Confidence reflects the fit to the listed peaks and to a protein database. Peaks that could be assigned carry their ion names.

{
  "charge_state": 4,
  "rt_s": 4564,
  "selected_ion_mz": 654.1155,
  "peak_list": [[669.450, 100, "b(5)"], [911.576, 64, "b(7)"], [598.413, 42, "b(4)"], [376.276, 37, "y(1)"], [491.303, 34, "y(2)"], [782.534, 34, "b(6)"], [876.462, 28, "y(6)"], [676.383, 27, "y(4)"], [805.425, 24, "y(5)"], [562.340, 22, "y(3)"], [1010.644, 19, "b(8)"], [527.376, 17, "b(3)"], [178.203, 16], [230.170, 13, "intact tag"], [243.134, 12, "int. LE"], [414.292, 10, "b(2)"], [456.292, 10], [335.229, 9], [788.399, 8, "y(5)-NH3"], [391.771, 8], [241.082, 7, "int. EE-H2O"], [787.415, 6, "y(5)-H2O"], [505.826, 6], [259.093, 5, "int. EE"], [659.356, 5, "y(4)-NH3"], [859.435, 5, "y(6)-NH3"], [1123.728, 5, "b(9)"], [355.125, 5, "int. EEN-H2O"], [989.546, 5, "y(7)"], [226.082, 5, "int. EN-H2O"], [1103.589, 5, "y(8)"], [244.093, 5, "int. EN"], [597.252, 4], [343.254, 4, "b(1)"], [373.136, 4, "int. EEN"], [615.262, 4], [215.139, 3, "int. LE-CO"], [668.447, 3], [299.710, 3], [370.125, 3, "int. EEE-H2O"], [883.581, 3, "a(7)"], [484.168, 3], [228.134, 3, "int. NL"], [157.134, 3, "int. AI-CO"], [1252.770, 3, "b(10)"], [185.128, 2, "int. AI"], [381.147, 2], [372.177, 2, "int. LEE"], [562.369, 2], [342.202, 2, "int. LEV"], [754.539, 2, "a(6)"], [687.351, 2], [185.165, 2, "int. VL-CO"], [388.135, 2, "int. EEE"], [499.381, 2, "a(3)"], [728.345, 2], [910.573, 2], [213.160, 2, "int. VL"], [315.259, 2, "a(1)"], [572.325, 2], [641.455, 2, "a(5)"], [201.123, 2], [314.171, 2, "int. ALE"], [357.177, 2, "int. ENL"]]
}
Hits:
* (tmt)-IAIAALEVLEEENLAENADK(tmt) - 99%
Elemental formula: C109[13C]8H195N25[15N]2O39; Error: +0.5 ppm; Explained intensity: 88%; Protein match: Ornithine aminotransferase, mitochondrial (Oat, P29758); Location: 332-351; Measured neutral mass: 2612.433 Da; Order taken from the database: none

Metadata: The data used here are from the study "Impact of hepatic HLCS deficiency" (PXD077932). The biological source of the sample is Mus musculus. Sample details: run type: fraction series; material: liver; genotype: Hlcs floxed; time: 24 h fasted; tmt mix: eGFP-injected control and iCre-injected Hlcs liver knockout; fraction: 2. The proteins underwent trypsin digestion. Spectra from Orbitrap Fusion Lumos, fragmentation method HCD.